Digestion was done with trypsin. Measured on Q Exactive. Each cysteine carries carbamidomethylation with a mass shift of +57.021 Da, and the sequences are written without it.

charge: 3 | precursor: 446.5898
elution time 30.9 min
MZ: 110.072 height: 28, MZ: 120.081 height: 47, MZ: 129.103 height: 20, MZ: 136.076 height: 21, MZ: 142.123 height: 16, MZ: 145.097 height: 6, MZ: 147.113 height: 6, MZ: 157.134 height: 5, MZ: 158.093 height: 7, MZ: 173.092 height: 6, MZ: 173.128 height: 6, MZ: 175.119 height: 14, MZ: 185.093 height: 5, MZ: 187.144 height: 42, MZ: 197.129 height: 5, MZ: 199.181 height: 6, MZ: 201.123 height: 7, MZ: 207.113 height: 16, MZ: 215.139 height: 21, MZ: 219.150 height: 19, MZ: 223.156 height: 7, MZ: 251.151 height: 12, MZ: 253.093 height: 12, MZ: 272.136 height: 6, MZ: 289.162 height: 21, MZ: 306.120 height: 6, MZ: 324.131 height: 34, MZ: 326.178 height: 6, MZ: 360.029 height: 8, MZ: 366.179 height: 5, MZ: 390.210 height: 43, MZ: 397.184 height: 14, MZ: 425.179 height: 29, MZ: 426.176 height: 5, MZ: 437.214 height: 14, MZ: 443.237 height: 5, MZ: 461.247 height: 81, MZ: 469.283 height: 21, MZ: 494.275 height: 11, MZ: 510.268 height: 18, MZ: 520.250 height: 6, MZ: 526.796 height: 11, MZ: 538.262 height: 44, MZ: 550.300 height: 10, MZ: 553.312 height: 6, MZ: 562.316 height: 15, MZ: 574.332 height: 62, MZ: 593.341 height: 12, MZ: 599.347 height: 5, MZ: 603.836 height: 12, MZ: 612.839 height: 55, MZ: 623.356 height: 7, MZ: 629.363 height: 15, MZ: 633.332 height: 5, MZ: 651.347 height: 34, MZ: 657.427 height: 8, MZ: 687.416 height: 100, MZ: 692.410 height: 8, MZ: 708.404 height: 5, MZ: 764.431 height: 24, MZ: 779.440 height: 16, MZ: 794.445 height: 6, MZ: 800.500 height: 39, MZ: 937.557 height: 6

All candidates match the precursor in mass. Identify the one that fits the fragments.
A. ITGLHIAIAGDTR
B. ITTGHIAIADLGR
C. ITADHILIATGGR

The answer is ITADHILIATGGR, option C. Matched b and y ions per candidate: 4 for A, 6 for B and 17 for C.

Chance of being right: 99%
Fragment annotation: 110.072: immonium H | 145.097: TA-CO internal | 158.093: y1-NH3 | 173.092: TA internal | 175.119: y1 | 187.144: a2 | 197.129: b2-H2O | 215.139: b2 | 223.156: HI-CO internal | 251.151: HI internal | 253.093: DH internal | 272.136: y3-NH3 | 289.162: y3 | 324.131: ADH internal | 326.178: b6^2+ | 366.179: DHI internal | 390.210: y4 | 425.179: TADH internal | 426.176: TADH internal isotope | 437.214: ADHI internal | 443.237: y5-H2O | 461.247: y5 | 469.283: y9^2+ | 510.268: a5 | 520.250: b5-H2O | 526.796: y10^2+ | 538.262: b5 | 553.312: y11-H2O^2+ | 562.316: y11^2+ | 574.332: y6 | 603.836: y12-H2O^2+ | 612.839: y12^2+ | 623.356: a6 | 633.332: b6-H2O | 651.347: b6 | 687.416: y7 | 764.431: b7 | 800.500: y8 | 937.557: y9